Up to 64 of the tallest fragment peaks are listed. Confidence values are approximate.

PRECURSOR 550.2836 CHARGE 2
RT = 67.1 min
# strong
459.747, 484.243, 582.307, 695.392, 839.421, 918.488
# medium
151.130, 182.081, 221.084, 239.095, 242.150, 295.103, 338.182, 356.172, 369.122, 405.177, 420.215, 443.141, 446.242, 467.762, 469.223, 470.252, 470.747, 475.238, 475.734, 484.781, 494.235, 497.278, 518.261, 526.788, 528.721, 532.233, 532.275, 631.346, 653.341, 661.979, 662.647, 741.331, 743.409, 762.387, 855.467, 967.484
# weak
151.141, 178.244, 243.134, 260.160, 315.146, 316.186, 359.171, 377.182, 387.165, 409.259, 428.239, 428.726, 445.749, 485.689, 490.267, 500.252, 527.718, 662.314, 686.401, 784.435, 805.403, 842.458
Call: ADAFILMRY
Assignment confidence: 99%
Chemical formula: C51H78N12O13S | Calculated monoisotopic mass: 1098.5532 Da | Error: -0.5 ppm | Explained intensity: 33% | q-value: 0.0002 | Protein match: Ribonucleoside-diphosphate reductase large subunit (RRM1, P23921) | Taxon: Homo sapiens | Precursor neutral mass: 1098.553 Da
Annotated peaks:
182.081,y1
338.182,y2
469.223,y3
582.307,y4
695.392,y5
842.458,y6
405.177,b4
518.261,b5
631.346,b6
762.387,b7
918.488,b8
459.747,b8++
387.165,b4-H2O
500.252,b5-H2O
377.182,a4
490.267,a5

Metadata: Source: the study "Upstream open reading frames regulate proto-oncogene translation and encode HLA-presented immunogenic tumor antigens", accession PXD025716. The sample comes from Homo sapiens. The sample: material: CD34-enriched hematopoietic progenitor cells from mobilized blood; clinical group: benign (no hematological malignancy); extract: HLA class I peptides (W6/32 immunoaffinity); method: nano-LC-MS/MS, Orbitrap Fusion Lumos, CID, positive. No protease was added before measurement. Ion dissociation was performed by CID.